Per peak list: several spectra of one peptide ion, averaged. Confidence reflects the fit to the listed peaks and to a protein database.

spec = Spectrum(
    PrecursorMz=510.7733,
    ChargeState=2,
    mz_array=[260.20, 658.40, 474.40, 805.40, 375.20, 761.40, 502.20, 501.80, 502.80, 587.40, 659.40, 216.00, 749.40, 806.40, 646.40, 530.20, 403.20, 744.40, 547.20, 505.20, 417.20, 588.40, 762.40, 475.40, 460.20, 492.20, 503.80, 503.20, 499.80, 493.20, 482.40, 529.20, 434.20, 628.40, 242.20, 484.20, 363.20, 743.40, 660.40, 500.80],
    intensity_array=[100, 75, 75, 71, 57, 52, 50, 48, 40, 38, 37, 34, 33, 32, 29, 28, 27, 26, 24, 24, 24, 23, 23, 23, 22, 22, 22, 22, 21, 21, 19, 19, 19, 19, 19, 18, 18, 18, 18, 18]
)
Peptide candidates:
1. TNM(+15.99)AIVDIK (prob. 99%)
Modifications: oxidation on M3
Elemental formula: C43H77N11O15S
Cleavages seen: 7 of 8
Matched peaks: 216.00 [b2+], 242.20 [y2-H2O+], 260.20 [y2+], 363.20 [b3+], 375.20 [y3+], 403.20 [y7++], 417.20 [b4-NH3+], 434.20 [b4+], 460.20 [y8++], 474.40 [y4+], 475.40 [y4+ isotope], 501.80 [precursor-H2O++], 529.20 [b5-H2O+], 530.20 [b5-NH3+], 547.20 [b5+], 587.40 [y5+], 628.40 [b6-H2O+], 646.40 [b6+], 658.40 [y6+], 659.40 [y6+ isotope], 743.40 [b7-H2O+], 744.40 [b7-NH3+], 761.40 [b7+], 762.40 [b7+ isotope], 805.40 [y7+], 806.40 [y7+ isotope]

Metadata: The sample is from Danio rerio. Fragmentation method: CID. Fragment m/z values are accurate only to about 0.5.